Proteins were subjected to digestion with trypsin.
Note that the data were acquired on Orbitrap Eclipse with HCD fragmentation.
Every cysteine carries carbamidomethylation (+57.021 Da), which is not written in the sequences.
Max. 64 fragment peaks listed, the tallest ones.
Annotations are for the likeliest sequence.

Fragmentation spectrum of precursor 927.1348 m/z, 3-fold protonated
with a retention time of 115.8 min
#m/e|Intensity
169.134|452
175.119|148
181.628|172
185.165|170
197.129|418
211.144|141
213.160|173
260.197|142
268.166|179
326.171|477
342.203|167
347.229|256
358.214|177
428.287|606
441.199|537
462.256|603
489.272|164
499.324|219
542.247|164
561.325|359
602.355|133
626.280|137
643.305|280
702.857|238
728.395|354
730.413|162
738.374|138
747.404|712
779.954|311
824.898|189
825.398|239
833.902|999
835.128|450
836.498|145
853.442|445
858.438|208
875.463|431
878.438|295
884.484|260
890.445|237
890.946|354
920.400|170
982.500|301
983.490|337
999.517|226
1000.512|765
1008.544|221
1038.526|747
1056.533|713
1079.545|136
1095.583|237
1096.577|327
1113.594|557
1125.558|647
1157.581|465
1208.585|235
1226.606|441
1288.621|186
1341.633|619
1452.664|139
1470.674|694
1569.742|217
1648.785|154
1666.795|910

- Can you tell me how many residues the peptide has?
  Residues: 24.

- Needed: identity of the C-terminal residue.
  K, that is, lysine.

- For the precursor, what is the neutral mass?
  It comes to 2778.383 Da, via (m/z − 1.00728) × 3.

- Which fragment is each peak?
  260.197 -> y2; 347.229 -> y3; 462.256 -> y4; 561.325 -> y5; 747.404 -> y6; 875.463 -> y7; 1038.526 -> y8; 1125.558 -> y9; 1226.606 -> y10; 1341.633 -> y11; 1470.674 -> y12; 1569.742 -> y13; 1666.795 -> y14; 833.902 -> y14^2+; 890.445 -> y15^2+; 643.305 -> b6; 853.442 -> b8; 1000.512 -> b9; 1113.594 -> b10; 858.438 -> y7-NH3; 1208.585 -> y10-H2O; 1452.664 -> y12-H2O; 1648.785 -> y14-H2O; 824.898 -> y14-H2O^2+; 268.166 -> b3-H2O; 626.280 -> b6-NH3; 982.500 -> b9-H2O; 983.490 -> b9-NH3; 1095.583 -> b10-H2O; 1096.577 -> b10-NH3; 169.134 -> int PV-CO; 197.129 -> int PV; 211.144 -> int PL; 326.171 -> int PVE; 358.214 -> int PLF; 441.199 -> int PVED; 542.247 -> int PVEDT; 825.398 -> y14-H2O^2+ isotope; 890.946 -> y15^2+ isotope

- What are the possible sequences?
  ATLQDNPLFLPVEDTSYQWVDSLK
Certainty: confident
Next best: none found
Likely also present: IVEFLQSFDEITAMTGDGVNDAPALK, 3+, precursor 927.80. Ions: 213.160 -> b2; 342.203 -> b3; 428.287 -> y4; 489.272 -> b4; 499.324 -> y5; 602.355 -> b5; 728.395 -> y7; 730.413 -> b6; 884.484 -> y9; 999.517 -> y10; 1056.533 -> y11; 1079.545 -> b9; 1157.581 -> y12; 1288.621 -> y13